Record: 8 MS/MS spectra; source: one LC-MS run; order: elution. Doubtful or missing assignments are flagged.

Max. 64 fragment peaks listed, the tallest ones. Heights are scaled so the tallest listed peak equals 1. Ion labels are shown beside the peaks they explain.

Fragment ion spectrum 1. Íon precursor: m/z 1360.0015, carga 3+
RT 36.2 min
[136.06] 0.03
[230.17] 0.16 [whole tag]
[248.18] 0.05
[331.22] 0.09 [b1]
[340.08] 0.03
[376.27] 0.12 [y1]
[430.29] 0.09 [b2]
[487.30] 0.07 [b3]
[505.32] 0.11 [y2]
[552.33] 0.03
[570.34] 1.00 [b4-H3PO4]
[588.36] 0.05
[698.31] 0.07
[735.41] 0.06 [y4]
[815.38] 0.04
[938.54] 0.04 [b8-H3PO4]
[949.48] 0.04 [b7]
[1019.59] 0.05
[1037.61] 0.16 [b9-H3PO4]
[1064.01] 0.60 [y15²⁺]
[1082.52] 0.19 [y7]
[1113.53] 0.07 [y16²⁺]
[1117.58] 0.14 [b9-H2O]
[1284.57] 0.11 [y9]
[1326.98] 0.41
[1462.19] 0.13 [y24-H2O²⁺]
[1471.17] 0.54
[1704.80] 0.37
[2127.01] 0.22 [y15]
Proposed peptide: (+229.16)-TVGT(+79.97)PIASVPGSTNTGTVPGSEK(+229.16)DSDSMETEEK(+229.16) selected as M+2
Posterior probability: 80%

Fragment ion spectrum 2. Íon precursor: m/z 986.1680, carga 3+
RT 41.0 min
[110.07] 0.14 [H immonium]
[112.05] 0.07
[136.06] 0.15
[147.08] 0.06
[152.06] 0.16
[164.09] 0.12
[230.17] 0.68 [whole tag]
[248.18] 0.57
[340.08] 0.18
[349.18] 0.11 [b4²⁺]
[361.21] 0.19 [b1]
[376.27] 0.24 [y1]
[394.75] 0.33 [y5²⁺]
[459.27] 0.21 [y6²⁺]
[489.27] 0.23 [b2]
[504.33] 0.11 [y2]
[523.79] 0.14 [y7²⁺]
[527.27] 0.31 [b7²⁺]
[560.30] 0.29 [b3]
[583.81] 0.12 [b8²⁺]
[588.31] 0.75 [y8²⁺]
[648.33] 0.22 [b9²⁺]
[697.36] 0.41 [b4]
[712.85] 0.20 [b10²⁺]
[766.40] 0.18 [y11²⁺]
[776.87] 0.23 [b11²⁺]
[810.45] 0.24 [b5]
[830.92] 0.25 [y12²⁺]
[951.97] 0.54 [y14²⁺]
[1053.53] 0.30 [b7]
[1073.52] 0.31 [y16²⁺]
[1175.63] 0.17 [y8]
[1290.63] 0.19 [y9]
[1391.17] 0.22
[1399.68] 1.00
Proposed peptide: (+229.16)-MQAHIQDLEEQLDEEEGARQK(+229.16) selected as M+1
Posterior probability: 99%
Modifications: a TMT 6/10/11-plex tag on the N-terminus and a TMT 6/10/11-plex tag on K21 | Protein: Myosin-10 (MYH10, P35580) | Location: 948-968

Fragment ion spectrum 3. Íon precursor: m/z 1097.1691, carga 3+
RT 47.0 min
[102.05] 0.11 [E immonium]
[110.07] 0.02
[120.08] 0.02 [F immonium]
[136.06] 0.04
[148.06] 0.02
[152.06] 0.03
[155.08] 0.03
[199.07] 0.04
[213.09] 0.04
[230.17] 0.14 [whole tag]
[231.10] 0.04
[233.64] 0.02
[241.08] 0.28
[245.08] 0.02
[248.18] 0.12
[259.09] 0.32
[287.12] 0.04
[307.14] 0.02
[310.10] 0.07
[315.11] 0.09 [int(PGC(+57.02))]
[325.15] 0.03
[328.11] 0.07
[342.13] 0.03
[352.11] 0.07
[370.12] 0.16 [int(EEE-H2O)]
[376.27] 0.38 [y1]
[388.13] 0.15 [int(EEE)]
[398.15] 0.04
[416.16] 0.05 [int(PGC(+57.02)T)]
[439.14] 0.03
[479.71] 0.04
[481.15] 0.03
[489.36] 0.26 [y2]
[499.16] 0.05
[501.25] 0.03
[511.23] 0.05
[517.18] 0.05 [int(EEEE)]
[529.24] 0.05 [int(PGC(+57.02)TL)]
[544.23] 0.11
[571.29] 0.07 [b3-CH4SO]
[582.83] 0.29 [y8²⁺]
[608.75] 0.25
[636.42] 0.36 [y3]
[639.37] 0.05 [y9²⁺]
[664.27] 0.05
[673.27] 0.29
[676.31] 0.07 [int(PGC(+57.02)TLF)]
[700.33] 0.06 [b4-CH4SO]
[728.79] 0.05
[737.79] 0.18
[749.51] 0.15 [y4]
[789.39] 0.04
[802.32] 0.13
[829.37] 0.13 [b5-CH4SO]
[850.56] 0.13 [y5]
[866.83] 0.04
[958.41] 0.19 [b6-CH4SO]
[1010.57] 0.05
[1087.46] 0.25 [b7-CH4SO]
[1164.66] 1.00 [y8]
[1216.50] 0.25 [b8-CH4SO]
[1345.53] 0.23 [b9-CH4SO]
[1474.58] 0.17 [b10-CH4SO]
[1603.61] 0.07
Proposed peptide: (+229.16)-M(+15.99)EEEEEEEEEEEESLPGC(+57.02)TLFIK(+229.16)
Posterior probability: 90%
Modifications: a TMT 6/10/11-plex tag on the N-terminus, oxidation on M1, carbamidomethylation on C18 and a TMT 6/10/11-plex tag on K23 | Protein: Probable RNA-binding protein 19 (RBM19, Q9Y4C8) | Location: 713-735

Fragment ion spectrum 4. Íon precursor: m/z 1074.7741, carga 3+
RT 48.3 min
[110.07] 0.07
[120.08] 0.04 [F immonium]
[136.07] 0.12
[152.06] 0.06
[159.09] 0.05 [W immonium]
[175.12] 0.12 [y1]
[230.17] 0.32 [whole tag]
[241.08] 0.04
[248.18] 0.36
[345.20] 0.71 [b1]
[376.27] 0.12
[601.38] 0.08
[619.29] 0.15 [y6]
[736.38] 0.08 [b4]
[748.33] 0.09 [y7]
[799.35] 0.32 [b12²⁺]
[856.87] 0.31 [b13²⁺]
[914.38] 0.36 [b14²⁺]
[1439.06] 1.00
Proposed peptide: (+229.16)-DPFFGGMTRDEDDDEEEEEEGGSWGR selected as M+2
Posterior probability: 90%
Modifications: a TMT 6/10/11-plex tag on the N-terminus | Protein: HCLS1-associated protein X-1 (HAX1, O00165) | Location: 21-46

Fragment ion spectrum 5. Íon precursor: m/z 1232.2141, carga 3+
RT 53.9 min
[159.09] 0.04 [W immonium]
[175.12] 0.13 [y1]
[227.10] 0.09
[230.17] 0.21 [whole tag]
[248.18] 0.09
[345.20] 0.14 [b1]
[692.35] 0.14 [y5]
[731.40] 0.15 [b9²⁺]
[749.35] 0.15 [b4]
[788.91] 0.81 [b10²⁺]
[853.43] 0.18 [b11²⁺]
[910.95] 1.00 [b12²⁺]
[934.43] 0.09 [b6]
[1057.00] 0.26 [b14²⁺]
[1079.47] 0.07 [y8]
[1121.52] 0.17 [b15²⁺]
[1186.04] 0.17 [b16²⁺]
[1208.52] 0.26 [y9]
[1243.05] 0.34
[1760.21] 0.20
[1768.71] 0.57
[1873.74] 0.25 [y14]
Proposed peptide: (+229.16)-DC(+57.02)MLANGK(+229.16)LDEDYEEEDEEEESLMWR selected as M+1
Posterior probability: 99%
Modifications: a TMT 6/10/11-plex tag on the N-terminus, carbamidomethylation on C2 and a TMT 6/10/11-plex tag on K8 | Protein: Endoribonuclease Dicer (DICER1, Q9UPY3) | Location: 1405-1430

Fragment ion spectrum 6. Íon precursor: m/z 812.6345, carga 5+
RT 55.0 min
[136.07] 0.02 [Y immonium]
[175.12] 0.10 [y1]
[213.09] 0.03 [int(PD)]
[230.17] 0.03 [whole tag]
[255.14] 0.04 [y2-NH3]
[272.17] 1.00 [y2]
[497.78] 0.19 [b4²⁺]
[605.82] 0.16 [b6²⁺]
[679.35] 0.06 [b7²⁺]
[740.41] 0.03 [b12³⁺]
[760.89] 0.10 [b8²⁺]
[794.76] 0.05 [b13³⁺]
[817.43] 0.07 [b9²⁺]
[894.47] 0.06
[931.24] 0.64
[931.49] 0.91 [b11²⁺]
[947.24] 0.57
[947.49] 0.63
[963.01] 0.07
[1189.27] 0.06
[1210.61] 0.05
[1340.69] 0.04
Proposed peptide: (+229.16)-EK(+229.16)YDTDFYILDK(+229.16)YPLAVRPFYTM(+15.99)PDPR selected as M+2
Posterior probability: 90%
Modifications: a TMT 6/10/11-plex tag on the N-terminus, a TMT 6/10/11-plex tag on K2, a TMT 6/10/11-plex tag on K12 and oxidation on M23 | Protein: Aspartate--tRNA ligase, cytoplasmic (DARS1, P14868) | Location: 382-408

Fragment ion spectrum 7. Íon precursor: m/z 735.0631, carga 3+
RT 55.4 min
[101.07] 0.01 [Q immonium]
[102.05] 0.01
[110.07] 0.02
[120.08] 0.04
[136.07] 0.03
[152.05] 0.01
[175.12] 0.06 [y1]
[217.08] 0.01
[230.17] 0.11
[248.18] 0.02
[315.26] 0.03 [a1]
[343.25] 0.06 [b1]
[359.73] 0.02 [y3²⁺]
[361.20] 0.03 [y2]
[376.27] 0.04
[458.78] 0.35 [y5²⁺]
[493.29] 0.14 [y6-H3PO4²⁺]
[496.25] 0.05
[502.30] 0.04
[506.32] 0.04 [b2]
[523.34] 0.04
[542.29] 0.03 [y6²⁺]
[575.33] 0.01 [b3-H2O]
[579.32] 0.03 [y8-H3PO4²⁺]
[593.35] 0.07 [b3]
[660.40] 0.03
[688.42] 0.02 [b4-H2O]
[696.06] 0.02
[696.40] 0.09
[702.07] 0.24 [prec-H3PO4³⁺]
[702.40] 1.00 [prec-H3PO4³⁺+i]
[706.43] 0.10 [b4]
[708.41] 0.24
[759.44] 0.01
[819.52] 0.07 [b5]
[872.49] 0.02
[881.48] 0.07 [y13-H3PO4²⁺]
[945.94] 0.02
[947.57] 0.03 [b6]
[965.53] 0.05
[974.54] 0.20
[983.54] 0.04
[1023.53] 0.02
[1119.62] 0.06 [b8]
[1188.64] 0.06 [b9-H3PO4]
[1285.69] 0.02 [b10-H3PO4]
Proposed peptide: (+229.16)-LYSILQGDS(+79.97)PTK(+229.16)WR selected as M+1
Posterior probability: 95%
Could also be: (+229.16)-LYSILQGDSPT(+79.97)K(+229.16)WR selected as M+1 - 5%
Modifications: a TMT 6/10/11-plex tag on the N-terminus, phosphorylation on S9 and a TMT 6/10/11-plex tag on K12 | Protein: U2 snRNP-associated SURP motif-containing protein (U2SURP, O15042) | Location: 477-490

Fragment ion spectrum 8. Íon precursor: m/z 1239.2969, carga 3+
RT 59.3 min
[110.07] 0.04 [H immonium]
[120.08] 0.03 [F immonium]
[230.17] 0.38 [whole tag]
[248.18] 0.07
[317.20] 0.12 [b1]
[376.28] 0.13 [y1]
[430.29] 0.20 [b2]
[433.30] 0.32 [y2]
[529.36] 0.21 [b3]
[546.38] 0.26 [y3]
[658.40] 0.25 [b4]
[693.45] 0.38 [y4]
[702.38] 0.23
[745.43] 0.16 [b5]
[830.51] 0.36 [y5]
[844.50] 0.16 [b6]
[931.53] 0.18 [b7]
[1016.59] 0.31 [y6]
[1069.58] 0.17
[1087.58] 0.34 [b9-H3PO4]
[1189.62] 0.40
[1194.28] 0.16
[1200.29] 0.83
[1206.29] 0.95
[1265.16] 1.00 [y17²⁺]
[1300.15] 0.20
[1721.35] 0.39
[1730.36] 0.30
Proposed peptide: (+229.16)-SLVESVSSS(+79.97)PNK(+229.16)ESNEEEQVWHFLGK(+229.16) selected as M+2
Posterior probability: 95%
Modifications: a TMT 6/10/11-plex tag on the N-terminus, phosphorylation on S9, a TMT 6/10/11-plex tag on K12 and a TMT 6/10/11-plex tag on K26 | Protein: Inorganic pyrophosphatase 2, mitochondrial (PPA2, Q9H2U2) | Location: 309-334

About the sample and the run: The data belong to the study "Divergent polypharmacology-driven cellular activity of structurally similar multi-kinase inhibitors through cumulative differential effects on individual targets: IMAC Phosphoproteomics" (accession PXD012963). Organism(s): Homo sapiens. Sample conditions: strain: NCI-H1155; material: cells; health: lung cancer cell line; dose: 1 µM; time: 3 h; extract: IMAC phosphopeptide enrichment; tmt channels: DMSO vehicle, foretinib, cabozantinib (duplicates each). The protease used was trypsin. Mass spectrometer: Q Exactive.